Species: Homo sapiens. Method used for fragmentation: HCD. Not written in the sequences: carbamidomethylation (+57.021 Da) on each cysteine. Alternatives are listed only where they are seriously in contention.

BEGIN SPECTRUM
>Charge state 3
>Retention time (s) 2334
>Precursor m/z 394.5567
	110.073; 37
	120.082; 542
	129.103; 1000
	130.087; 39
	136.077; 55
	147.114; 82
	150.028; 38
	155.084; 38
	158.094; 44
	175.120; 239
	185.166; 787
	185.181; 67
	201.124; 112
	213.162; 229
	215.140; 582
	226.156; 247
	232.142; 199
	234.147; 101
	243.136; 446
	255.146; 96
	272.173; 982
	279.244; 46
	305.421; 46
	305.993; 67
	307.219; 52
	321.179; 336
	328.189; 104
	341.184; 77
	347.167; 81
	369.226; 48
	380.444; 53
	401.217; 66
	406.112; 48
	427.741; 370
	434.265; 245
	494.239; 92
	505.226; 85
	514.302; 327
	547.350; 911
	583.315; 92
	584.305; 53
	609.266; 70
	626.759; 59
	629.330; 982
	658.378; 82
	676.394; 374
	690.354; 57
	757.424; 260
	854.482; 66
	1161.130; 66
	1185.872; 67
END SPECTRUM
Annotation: 158.094 y1-NH3, 175.120 y1, 185.166 a2, 213.162 b2, 215.140 int LE-CO, 226.156 int PK, 243.136 int LE, 255.146 y2-NH3, 272.173 y2, 328.189 b3, 341.184 int DPK, 401.217 y3, 427.741 y7^2+, 514.302 y4, 583.315 int PKDLE, 629.330 y5, 757.424 y6, 854.482 y7
Putative peptide: LVDPKDLEPR
Certainty: confident
Modified residues: none
Molecular formula: C52H88N14O17
Monoisotopic mass: 1180.6452 Da
Precursor mass error: +2.6 ppm
Matched intensity: 53%
Bond coverage: 8 of 9
Organism: Homo sapiens
Observed mass: 1180.648 Da